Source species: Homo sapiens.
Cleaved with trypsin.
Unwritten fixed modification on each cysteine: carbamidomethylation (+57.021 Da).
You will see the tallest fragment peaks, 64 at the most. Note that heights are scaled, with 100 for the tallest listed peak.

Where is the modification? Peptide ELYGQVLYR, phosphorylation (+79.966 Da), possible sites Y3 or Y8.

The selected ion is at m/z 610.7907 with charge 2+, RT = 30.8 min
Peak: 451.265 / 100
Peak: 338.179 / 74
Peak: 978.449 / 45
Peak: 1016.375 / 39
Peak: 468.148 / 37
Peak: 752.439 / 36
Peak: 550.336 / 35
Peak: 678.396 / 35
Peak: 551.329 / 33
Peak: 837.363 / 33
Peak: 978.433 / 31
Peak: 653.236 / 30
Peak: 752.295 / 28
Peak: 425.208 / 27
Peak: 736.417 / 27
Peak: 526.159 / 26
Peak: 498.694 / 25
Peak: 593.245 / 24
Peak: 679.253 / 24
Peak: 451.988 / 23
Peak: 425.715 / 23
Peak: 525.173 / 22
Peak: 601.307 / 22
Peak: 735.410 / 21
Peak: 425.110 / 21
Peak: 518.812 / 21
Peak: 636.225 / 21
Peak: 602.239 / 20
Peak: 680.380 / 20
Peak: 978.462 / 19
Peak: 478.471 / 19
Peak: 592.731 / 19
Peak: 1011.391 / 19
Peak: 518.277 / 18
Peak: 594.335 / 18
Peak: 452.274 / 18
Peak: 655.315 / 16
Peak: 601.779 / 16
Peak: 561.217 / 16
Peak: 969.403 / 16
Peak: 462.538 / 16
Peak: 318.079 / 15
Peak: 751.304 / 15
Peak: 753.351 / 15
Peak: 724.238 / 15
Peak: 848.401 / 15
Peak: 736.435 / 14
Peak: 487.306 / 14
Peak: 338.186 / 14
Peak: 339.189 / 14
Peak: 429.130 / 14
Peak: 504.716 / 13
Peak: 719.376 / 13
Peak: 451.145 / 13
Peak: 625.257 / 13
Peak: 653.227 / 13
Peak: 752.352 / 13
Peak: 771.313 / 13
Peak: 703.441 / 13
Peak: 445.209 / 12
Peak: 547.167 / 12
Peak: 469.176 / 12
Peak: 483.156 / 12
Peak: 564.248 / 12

Y3 bears the modification, and the peptide is ELY[+79.9663]GQVLYR. It is Y3, and not Y8, that fits y2 at 338.179, y3 at 451.265 and y4 at 550.336.

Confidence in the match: 99%
Peak annotations: y2 338.179; y3 451.265; b3-18 468.148; b4-18 525.173; y4 550.336; p-18^2 601.779; b5-18 653.236; y5 678.396; y6 735.410; b6-18 752.295; y7 978.449